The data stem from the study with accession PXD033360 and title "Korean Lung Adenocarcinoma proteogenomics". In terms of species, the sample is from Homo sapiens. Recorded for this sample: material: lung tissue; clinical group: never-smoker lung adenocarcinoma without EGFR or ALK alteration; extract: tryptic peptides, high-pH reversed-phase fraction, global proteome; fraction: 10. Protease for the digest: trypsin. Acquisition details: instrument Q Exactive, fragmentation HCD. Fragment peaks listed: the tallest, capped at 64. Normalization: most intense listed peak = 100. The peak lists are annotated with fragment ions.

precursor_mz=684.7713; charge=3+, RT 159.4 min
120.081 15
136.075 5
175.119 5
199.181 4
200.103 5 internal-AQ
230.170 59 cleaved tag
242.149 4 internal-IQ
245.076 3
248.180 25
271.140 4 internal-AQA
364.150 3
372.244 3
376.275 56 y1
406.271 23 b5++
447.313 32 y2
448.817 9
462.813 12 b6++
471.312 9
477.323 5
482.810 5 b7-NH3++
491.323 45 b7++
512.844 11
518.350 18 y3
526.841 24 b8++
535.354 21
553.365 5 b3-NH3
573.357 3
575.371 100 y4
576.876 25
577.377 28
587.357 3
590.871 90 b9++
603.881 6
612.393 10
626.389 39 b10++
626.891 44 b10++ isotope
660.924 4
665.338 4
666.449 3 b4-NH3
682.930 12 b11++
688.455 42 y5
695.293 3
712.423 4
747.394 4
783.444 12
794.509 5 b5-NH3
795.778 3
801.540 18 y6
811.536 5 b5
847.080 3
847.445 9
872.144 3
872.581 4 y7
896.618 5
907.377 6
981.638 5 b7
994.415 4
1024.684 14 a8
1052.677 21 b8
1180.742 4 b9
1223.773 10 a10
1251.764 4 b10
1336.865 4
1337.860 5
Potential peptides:
1. (tmt)-RLAIQLGAQALLGAAK(tmt)	99%
Modifications: a TMT 6/10/11-plex tag on the N-terminus and a TMT 6/10/11-plex tag on K16
Theoretical neutral mass: 2051.2985 Da
Share of listed intensity explained: 73%
Bond coverage: 11 of 15
Source protein: Pyrroline-5-carboxylate reductase 2 (PYCR2, Q96C36)
Protein's organism: Homo sapiens
Order taken from the database: R1-Q5